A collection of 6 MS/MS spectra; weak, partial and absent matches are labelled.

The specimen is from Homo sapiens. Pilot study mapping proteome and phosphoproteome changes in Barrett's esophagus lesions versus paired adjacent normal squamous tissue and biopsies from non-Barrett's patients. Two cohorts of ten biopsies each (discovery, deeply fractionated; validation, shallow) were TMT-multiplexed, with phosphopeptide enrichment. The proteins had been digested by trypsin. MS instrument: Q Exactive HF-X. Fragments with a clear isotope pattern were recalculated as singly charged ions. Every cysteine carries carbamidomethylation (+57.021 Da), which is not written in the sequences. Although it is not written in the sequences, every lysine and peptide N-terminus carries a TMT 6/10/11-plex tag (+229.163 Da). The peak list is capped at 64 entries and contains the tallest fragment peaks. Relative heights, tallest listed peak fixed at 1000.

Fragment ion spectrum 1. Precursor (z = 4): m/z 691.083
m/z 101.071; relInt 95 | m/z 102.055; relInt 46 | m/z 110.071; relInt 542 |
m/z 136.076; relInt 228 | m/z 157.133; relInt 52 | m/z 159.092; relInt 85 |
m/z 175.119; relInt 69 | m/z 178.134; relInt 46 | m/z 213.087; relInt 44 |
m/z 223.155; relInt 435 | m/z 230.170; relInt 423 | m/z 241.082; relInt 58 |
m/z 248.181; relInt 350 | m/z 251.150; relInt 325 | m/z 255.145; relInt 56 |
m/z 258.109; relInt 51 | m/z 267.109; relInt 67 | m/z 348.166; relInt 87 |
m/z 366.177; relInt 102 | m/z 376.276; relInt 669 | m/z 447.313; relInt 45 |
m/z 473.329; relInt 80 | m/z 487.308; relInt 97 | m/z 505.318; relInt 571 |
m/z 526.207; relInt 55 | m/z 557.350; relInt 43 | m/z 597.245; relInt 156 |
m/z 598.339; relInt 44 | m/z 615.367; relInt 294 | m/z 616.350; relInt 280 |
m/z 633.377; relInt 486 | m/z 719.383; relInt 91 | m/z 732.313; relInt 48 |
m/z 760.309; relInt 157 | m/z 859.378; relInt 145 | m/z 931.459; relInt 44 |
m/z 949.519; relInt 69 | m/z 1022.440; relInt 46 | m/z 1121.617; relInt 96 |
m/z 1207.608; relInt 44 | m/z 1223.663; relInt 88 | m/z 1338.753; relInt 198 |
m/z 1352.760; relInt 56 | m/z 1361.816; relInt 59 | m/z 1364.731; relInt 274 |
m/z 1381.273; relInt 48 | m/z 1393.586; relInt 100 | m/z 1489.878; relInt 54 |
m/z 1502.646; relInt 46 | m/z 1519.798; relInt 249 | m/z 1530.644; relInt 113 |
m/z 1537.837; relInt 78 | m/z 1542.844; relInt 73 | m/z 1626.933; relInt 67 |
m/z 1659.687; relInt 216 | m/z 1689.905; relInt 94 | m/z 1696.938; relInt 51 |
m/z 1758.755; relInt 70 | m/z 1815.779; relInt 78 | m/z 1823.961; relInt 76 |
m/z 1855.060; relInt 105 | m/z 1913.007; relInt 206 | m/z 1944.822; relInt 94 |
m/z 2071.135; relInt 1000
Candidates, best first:
  EFLESQEDYDPCWSLQEK (0.60)
Peak identities: 376.276 = y1, 505.318 = y2, 633.377 = y3, 487.308 = y2-18, 615.367 = y3-18, 616.350 = y3-17, 101.071 = imm Q, 102.055 = imm E, 136.076 = imm Y, 159.092 = imm W, 230.170 = whole tag

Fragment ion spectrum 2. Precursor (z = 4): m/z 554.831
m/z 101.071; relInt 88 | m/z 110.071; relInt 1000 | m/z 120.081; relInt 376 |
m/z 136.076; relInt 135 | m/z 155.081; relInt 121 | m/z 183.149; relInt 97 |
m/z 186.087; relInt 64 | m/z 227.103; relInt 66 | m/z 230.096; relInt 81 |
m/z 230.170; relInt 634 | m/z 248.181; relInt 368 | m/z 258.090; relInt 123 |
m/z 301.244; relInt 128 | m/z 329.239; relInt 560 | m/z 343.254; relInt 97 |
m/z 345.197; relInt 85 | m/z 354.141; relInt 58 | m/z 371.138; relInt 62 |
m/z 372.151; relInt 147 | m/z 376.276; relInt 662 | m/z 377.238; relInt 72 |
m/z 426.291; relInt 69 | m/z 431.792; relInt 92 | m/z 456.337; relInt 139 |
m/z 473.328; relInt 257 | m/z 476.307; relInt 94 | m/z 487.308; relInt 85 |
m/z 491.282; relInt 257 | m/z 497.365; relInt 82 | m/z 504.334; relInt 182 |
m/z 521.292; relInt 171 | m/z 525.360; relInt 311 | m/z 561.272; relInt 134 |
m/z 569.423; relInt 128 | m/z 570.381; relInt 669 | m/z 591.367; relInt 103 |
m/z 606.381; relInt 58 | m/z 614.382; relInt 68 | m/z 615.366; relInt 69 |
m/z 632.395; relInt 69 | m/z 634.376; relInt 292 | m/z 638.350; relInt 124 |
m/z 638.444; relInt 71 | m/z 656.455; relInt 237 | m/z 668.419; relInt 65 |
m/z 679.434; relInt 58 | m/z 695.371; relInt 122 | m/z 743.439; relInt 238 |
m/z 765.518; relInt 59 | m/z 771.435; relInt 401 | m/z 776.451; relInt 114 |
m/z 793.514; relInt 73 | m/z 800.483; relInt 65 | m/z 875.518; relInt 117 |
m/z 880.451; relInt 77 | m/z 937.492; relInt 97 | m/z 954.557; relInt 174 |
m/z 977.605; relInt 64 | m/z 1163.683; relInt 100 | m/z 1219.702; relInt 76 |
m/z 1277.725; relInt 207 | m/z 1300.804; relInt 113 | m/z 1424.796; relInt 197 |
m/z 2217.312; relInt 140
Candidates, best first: no confident match

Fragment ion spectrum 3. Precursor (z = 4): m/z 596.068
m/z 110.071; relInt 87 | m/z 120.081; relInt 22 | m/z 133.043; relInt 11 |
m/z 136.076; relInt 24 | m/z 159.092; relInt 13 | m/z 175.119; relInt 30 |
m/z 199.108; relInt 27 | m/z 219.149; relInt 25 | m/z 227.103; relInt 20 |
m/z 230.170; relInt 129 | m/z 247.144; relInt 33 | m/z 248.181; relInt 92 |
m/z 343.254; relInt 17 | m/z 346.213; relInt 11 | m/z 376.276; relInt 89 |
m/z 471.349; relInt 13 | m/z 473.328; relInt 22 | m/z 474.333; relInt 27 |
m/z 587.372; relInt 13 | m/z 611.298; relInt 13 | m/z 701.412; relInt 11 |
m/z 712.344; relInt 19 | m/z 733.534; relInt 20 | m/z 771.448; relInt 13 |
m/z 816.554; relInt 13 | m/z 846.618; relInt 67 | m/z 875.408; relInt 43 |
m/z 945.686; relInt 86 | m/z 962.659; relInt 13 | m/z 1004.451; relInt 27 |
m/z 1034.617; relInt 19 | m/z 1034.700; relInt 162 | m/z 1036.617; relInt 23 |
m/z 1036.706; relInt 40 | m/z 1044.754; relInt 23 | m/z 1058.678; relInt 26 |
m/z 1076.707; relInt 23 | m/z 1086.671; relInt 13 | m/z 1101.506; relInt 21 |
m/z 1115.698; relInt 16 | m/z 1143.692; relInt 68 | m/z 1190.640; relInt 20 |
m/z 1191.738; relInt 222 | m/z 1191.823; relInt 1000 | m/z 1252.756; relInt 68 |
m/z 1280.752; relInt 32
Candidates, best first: unidentified

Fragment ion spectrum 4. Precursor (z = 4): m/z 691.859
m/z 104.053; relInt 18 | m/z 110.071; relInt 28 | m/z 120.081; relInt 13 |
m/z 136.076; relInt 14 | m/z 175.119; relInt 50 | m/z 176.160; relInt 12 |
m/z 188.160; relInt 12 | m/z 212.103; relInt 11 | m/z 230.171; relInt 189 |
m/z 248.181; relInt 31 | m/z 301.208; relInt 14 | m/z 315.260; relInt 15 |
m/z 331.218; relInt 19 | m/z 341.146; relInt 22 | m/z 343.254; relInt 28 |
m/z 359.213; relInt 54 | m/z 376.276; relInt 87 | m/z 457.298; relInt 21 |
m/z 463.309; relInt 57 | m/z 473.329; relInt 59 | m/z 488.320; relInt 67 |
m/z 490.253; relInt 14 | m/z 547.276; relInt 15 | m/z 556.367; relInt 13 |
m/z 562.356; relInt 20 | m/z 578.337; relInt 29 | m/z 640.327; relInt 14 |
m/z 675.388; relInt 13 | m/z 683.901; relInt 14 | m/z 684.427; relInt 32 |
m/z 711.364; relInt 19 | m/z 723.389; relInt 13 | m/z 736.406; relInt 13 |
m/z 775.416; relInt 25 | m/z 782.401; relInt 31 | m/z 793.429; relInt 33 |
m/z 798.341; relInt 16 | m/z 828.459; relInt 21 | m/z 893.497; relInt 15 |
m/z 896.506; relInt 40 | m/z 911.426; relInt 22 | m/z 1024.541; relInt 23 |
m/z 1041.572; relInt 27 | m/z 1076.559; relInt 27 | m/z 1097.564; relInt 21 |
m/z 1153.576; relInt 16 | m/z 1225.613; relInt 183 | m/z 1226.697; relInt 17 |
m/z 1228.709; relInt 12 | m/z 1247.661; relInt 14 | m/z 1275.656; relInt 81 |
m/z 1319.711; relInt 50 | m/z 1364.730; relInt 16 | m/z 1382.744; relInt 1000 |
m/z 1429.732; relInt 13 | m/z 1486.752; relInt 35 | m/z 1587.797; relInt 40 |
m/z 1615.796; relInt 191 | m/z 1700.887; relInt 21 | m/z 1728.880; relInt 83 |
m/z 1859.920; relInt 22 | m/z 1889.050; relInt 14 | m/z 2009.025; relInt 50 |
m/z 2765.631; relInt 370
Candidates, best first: no peptide assigned

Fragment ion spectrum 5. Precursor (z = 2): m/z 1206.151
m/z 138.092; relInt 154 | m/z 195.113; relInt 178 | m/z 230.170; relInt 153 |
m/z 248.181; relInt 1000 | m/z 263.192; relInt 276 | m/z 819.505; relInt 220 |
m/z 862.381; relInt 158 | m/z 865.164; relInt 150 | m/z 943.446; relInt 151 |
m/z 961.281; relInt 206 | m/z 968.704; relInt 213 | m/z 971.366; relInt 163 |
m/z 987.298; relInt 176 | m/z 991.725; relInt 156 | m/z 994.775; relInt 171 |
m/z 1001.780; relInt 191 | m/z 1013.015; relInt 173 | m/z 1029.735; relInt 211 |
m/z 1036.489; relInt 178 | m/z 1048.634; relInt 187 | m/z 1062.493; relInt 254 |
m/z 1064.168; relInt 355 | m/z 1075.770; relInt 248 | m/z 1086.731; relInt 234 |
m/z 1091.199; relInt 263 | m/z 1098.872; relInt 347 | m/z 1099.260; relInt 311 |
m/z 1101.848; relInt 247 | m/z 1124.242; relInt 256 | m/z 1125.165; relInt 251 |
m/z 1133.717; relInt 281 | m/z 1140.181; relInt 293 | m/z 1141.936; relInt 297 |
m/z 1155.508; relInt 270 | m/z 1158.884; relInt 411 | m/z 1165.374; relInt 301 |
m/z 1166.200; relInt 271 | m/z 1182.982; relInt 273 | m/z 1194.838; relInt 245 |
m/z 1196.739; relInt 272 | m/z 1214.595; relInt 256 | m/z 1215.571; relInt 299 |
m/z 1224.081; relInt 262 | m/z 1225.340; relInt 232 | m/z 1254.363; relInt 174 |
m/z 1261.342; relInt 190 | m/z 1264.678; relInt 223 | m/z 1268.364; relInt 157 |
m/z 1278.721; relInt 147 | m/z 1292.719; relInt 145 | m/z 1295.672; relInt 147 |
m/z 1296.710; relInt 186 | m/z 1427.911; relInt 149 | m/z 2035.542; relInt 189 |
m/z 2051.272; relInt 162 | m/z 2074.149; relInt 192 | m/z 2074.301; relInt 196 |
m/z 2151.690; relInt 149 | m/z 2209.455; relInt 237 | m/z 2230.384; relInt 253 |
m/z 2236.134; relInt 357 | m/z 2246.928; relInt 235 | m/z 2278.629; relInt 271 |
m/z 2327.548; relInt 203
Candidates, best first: unknown

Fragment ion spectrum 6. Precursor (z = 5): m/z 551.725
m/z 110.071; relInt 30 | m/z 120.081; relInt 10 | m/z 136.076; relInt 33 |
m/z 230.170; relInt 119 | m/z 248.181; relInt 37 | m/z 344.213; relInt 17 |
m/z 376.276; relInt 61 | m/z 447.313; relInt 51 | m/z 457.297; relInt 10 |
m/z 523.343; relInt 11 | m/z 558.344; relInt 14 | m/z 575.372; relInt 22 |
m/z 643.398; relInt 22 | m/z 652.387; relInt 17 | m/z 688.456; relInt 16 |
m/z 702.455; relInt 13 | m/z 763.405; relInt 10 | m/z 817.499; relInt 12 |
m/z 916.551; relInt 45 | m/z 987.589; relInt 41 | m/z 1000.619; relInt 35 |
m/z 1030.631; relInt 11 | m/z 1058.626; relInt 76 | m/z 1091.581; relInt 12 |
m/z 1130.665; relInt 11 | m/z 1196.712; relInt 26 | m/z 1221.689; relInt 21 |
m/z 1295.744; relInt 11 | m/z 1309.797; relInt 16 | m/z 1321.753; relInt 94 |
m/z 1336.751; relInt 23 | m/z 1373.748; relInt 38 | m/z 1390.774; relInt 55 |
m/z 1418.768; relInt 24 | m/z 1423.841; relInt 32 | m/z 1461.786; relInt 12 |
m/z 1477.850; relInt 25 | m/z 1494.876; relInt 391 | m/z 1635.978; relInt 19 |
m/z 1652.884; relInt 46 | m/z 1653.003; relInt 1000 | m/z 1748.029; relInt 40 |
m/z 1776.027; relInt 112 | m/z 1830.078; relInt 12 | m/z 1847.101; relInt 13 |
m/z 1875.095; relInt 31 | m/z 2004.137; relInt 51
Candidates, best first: unidentified